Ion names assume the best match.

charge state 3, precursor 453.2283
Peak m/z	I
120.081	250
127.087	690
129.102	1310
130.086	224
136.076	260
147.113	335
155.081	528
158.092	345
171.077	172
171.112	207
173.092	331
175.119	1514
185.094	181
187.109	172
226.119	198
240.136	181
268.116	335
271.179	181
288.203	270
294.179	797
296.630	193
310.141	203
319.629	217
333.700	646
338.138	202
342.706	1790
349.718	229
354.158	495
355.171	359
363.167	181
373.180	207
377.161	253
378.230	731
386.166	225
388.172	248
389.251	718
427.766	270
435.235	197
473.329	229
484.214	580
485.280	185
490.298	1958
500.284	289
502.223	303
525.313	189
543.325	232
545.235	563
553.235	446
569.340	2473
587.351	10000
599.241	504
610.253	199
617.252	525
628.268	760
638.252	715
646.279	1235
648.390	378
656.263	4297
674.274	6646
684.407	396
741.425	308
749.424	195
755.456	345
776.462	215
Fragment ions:
* 175.12 = y1
* 288.20 = y2
* 389.25 = y3
* 490.30 = y4
* 587.35 = y5
* 294.18 = y5(2+)
* 684.41 = y6
* 342.71 = y6(2+)
* 741.43 = y7
* 373.18 = b3
* 502.22 = b4
* 617.25 = b5
* 674.27 = b6
* 386.17 = b7(2+)
* 158.09 = y1-NH3
* 271.18 = y2-NH3
* 569.34 = y5-H2O
* 333.70 = y6-H2O(2+)
* 355.17 = b3-H2O
* 484.21 = b4-H2O
* 599.24 = b5-H2O
* 656.26 = b6-H2O
* 377.16 = b7-H2O(2+)
* 646.28 = a6
* 127.09 = int(GP-CO)
* 155.08 = int(GP)
Match: ESREN[+0.9840]GPPTTLR
How sure: 99%
Could also be: none found
Calculated monoisotopic mass: 1356.6634 Da
Error: -0.2 ppm
Matched intensity: 75%
Bond coverage: 9 of 11
Neutral mass: 1356.663 Da

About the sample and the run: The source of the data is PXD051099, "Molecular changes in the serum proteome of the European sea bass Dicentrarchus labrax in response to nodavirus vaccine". Sample source (organism): Dicentrarchus labrax. Sample details: material: blood serum. The proteins underwent trypsin digestion. Source instrument: Orbitrap Exploris 480.